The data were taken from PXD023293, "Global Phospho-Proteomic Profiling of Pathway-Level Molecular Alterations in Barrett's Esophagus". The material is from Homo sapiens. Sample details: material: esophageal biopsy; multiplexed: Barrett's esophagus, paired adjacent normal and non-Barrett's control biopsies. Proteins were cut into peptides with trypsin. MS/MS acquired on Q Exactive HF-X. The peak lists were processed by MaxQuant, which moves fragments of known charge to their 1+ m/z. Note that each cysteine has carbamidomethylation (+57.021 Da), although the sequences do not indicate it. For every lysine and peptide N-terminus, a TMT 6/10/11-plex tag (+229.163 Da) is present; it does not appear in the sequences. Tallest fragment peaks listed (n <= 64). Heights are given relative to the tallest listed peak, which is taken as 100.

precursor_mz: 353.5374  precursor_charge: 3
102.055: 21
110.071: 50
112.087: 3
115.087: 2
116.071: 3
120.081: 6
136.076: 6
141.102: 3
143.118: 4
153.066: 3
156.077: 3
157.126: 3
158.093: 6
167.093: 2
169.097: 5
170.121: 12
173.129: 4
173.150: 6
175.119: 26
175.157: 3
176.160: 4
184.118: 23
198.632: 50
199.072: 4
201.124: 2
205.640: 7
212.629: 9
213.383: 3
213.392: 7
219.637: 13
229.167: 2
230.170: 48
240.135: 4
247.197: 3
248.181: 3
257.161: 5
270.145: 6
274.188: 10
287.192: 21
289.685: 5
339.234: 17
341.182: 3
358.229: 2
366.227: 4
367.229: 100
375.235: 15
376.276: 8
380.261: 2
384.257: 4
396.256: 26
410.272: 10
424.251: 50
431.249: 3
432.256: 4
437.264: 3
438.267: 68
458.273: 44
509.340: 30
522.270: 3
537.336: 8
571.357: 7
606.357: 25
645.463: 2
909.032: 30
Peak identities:
  110.071 imm. H
  424.251 b2+
  230.170 whole tag
  458.273 y4-CH4SO+
  509.340 a3+
  396.256 a2+
  175.119 y1+
  287.192 b1+
  375.235 y3+
  274.188 y2+
  212.629 b2++
  537.336 b3+
  571.357 y5-CH4SO+
  158.093 y1-NH3+
  257.161 y2-NH3+
  522.270 y4+
  112.087 imm. R-NH3
Hits:
* GHLM(ox)TVR (confidence 85%)
PTMs: oxidation on M4 | Molecular formula: C42[13C]4H80N13[15N]O12S | Calculated mass: 1057.5905 Da | Mass error: -0.2 ppm | Explained intensity: 42% | Bonds covered: 6 of 6 | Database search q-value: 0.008 | Organism: Homo sapiens | Observed mass: 1057.590 Da